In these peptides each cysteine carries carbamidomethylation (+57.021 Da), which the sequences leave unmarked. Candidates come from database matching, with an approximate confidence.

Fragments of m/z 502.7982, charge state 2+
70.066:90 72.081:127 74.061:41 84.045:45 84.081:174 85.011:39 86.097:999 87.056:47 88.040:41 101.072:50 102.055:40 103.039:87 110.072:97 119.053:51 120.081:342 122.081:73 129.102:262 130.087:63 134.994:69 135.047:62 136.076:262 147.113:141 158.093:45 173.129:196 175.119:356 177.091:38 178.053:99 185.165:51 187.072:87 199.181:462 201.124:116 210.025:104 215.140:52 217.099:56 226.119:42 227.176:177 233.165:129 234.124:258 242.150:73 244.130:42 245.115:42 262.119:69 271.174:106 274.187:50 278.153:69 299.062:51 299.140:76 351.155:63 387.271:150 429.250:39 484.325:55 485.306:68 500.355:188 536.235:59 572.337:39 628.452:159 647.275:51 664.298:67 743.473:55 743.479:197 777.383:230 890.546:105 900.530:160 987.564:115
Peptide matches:
* NFDKLLVR (0.99)
Share of listed intensity explained: 42%
Backbone bonds with an ion: 7 of 7
Protein: H/ACA ribonucleoprotein complex subunit CBF5 (CBF5, P33322)
Location: 28-35
Observed mass: 1003.582 Da
Residues whose order the peaks leave open: none
Peak labels:
mz,ion
86.097,imm(L/I)
175.119,y1
120.081,imm(F)
234.124,a2
743.479,y6
500.355,y4
84.081,imm(K-NH3)
628.452,y5
387.271,y3
72.081,imm(V)
890.546,y7
262.119,b2
274.187,y2
87.056,a1
158.093,y1-NH3
88.040,imm(D)

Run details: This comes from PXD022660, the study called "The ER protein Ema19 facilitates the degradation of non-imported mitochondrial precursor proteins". The study's record names Chlamydomonas reinhardtii and Saccharomyces cerevisiae. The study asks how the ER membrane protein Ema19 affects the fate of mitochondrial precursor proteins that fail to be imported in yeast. The sample: material: cell lysate; medium: full medium with 2% glucose; extract: GFP-Trap co-immunoprecipitation, on-bead tryptic digest. The proteins underwent trypsin digestion. Note that the instrument was Q Exactive HF. Fragments with a clear isotope pattern were recalculated as singly charged ions.